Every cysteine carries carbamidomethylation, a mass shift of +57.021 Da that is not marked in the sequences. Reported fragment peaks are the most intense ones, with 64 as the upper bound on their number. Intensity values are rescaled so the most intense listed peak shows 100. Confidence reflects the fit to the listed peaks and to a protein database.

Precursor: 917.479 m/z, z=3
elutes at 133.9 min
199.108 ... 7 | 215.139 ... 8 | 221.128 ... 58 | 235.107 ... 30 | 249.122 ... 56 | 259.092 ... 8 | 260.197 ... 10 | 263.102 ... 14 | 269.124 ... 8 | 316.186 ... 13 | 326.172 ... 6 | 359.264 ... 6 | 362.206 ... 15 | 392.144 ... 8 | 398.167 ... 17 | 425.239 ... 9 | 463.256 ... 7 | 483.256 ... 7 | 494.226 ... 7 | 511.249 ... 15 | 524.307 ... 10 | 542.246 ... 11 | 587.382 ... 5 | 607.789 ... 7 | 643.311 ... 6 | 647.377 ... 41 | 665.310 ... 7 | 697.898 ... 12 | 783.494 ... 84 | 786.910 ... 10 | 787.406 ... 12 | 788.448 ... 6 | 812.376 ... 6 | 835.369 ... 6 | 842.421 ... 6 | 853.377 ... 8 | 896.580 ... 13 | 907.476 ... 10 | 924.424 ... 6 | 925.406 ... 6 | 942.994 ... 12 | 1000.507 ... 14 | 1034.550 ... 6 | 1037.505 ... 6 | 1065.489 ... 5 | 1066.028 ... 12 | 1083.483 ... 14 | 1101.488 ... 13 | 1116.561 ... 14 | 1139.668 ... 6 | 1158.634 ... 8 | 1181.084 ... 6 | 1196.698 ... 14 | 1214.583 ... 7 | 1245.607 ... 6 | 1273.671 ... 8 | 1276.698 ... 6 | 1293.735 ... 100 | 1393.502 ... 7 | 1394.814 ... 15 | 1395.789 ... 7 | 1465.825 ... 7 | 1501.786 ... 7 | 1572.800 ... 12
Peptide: TFITSDFMTGIAATPGNEIPVEVVLK - 0.99
PTMs: none | Calculated mass: 2749.4248 Da | Matched intensity: 66% | Precursor neutral mass: 2749.415 Da | Residues the ladder does not order: T1-F2, S5-D6, M8-G10, N17-E18, P20-V21, E22-V23, L25-K26
Ions assigned: 199.108 -> internal-TP; 215.139 -> internal-IT; 221.128 -> a2+; 249.122 -> b2+; 260.197 -> y2+; 269.124 -> internal-PGN; 326.172 -> internal-PVE; 359.264 -> y3+; 362.206 -> b3+; 398.167 -> internal-PGNE; 425.239 -> internal-PVEV; 463.256 -> b4+; 511.249 -> internal-PGNEI; 524.307 -> internal-PVEVV; 587.382 -> y5+; 647.377 -> y12++; 665.310 -> b6+; 697.898 -> y13++; 783.494 -> y7+; 812.376 -> b7+; 896.580 -> y8+; 925.406 -> b8-H2O+; 1034.550 -> y20-H2O++; 1083.483 -> b10-H2O+; 1101.488 -> b10+; 1139.668 -> y10+; 1196.698 -> y11+; 1214.583 -> b11+; 1276.698 -> y12-NH3+; 1293.735 -> y12+; 1394.814 -> y13+; 1465.825 -> y14+
Further peaks fit a co-eluting peptide: DFEETMDALQADIDQLEAEKAELK (3+), giving 263.102 -> b2+; 392.144 -> b3+; 788.448 -> y7+; 1158.634 -> y10+; 1273.671 -> y11+; 1572.800 -> y14+

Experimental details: Organism(s): Cricetulus griseus. Recorded for this sample: strain: CHO-K1 (monoclonal antibody producing); material: cells; medium: SFM-II; treatment: temperature shift to 31 °C. Digestion was done with trypsin. For these measurements the instrument was Orbitrap Eclipse and fragmentation was done by HCD.